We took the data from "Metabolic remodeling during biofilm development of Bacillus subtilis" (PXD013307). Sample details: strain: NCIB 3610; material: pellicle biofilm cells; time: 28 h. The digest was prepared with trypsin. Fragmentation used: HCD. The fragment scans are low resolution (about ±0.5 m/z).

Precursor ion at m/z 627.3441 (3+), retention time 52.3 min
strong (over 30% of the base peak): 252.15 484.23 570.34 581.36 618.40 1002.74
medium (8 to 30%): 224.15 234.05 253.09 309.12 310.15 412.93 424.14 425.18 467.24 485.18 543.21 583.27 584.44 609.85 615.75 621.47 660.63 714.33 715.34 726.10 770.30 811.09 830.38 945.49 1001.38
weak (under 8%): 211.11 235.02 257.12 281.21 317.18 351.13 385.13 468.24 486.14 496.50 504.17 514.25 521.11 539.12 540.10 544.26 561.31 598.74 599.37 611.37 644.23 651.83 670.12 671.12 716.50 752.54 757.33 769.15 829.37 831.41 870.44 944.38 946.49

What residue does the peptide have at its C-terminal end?
Residue: lysine (K).

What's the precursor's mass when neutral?
Neutral mass = 3 × (m/z − 1.00728) = 1879.010 Da.

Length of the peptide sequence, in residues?
17 residues.

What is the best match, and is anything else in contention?
* QMGLMVVNHLLTPEGIK | very high, 99%

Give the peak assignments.
644.23 y6 | 757.33 y7 | 870.44 y8 | 726.10 y13^2 | 484.23 y13^3 | 609.85 b11-18^2 | 543.21 y5 or b5-18 | 660.63 y12^2 or b12-18^2 | 811.09 b15^2 or y15^2 | 621.47 parent-18^3

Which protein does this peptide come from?
UPF0754 membrane protein YheB (yheB, O07543), residues 60 to 76.

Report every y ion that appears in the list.
y6, y7, y8 and y13.

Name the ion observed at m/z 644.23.
m/z 644.23 corresponds to y6, i.e. the last 6 residues (TPEGIK), charge 1+.